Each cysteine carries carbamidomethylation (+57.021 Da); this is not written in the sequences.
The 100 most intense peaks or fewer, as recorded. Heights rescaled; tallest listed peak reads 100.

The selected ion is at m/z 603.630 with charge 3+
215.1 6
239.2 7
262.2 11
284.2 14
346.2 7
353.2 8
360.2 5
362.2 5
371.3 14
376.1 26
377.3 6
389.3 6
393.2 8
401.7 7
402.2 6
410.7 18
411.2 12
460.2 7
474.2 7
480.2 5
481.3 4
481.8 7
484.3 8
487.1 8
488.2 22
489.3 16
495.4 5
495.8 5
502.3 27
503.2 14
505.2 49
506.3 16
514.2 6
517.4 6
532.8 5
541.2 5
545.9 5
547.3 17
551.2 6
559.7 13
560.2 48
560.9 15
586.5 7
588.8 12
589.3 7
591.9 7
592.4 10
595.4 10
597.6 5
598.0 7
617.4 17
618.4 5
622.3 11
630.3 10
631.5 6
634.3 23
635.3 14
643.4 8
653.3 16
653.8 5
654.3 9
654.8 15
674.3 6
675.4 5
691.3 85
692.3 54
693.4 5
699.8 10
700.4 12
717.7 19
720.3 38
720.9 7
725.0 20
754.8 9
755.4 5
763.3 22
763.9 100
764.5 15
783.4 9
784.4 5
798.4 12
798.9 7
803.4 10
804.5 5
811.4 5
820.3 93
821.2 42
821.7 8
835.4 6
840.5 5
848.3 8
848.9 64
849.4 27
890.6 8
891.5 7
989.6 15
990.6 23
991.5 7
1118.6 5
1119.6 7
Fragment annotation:
- 262.2: y(2)
- 284.2: b(3)
- 346.2: y(6)++
- 353.2: b(4)-H2O
- 371.3: b(4)
- 376.1: y(3)
- 377.3: y(3) isotope
- 410.7: y(7)++
- 460.2: y(8)++
- 484.3: b(5)-H2O
- 488.2: y(4)-NH3
- 495.4: b(9)++
- 502.3: b(5)
- 505.2: y(4)
- 506.3: y(4) isotope
- 560.2: b(10)++
- 588.8: b(11)++
- 630.3: b(6)
- 634.3: y(5)
- 653.3: b(12)++
- 654.8: y(11)++
- 691.3: y(6)
- 717.7: b(13)++
- 720.3: y(12)++
- 763.3: y(13)++
- 803.4: y(7)-NH3
- 804.5: y(7)-NH3 isotope
- 820.3: y(7)
- 821.2: y(7) isotope
- 848.9: y(15)++
- 890.6: b(8)
- 989.6: b(9)
- 1118.6: b(10)
Proposed peptide: IGLSMKPYVEGEENSR
ID confidence: firm
Formula: C77H125N21O27S | Matched intensity: 52% | Bond coverage: 12 of 15 | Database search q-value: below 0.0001 | Protein match: S1 motif domain-containing protein (AB1Y20_008465, A0AB34IUL3) | Residues: 245-260 | Measured neutral mass: 1807.868 Da | Order not fixed by the main ion series: G2-L3, P7-Y8, S15-R16

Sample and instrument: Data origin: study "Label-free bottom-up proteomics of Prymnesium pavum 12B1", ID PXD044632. Sample from Prymnesium parvum. Experimental condition: strain: 12B1; material: lyophilized cell pellet; extract: tryptic peptides (urea/SDS lysate). The digestion used trypsin. Fragmentation was carried out by CID, with Orbitrap Fusion as the instrument. Expect fragment mass errors of up to 0.5 m/z.